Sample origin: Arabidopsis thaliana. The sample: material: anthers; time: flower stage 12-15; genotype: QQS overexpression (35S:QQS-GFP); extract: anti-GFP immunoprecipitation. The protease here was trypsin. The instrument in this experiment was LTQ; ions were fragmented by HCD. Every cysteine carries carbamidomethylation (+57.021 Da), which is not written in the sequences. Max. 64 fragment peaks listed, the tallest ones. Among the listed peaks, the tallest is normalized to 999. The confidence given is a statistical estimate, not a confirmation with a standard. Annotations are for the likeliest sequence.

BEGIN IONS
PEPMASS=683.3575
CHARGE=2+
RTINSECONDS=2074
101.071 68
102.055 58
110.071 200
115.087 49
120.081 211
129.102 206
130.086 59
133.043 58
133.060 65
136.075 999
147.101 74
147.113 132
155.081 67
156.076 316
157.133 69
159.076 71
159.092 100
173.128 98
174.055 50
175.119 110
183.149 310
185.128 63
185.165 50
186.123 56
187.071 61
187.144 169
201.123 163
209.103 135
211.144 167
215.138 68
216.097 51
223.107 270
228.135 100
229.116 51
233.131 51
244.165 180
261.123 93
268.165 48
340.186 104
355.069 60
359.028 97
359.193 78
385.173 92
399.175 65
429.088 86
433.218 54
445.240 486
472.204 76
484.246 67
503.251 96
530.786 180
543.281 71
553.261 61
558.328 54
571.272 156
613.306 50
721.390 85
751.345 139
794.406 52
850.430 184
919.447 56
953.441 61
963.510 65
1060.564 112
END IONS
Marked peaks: 147.113 y1 | 445.240 y4 | 558.328 y5 | 721.390 y6 | 850.430 y7 | 963.510 y8 | 1060.564 y9 | 530.786 y9++ | 129.102 y1-H2O | 130.086 y1-NH3 | 115.087 a2 | 340.186 int(PIE) | 503.251 int(YPIE) | 102.055 immonium E | 136.075 immonium Y
Proposed peptides: {"AAYPIEYIPNSK": "99%"}
Mods: none
Molecular formula: C64H96N14O19
Precursor error: +2.1 ppm
Intensity explained: 37%
Cleavages seen: 7 of 11
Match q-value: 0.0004
Measured neutral mass: 1364.700 Da
Residues whose order the peaks leave open: A1-Y3, P9-S11